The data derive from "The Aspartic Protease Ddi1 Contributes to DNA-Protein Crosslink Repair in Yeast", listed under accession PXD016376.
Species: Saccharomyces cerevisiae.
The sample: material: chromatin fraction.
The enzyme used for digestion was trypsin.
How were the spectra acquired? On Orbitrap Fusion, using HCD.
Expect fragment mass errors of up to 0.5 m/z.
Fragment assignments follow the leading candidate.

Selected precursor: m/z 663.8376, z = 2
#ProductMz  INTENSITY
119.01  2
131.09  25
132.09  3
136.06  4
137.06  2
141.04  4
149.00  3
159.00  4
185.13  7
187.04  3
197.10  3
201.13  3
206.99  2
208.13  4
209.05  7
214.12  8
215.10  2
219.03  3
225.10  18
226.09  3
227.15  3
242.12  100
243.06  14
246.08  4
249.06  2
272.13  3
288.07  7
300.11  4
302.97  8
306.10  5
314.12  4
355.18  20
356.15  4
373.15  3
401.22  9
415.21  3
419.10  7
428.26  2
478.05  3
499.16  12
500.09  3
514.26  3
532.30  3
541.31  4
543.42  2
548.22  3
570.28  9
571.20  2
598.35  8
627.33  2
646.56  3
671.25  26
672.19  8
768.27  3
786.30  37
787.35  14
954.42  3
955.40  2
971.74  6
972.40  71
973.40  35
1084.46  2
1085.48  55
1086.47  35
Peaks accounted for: 159.00 (imm. W) | 185.13 (y1+) | 214.12 (a2+) | 225.10 (b2-NH3+) | 242.12 (b2+) | 314.12 (y2+) | 355.18 (b3+) | 356.15 (b3+ 13C) | 499.16 (y4+) | 500.09 (y4+ 13C) | 541.31 (b4+) | 570.28 (y5+) | 571.20 (y5+ 13C) | 598.35 (y10-H2O++) | 671.25 (y6+) | 672.19 (y6+ 13C) | 768.27 (y7-H2O+) | 786.30 (y7+) | 787.35 (y7+ 13C) | 954.42 (y8-H2O+) | 972.40 (y8+) | 973.40 (y8+ 13C) | 1085.48 (y9+) | 1086.47 (y9+ 13C)
Best hit: LQLWDTAGQER(+10) [0.60]; alternatively LQIWDTAGQER(+10) [0.35]
Mass alone cannot separate the I and L versions.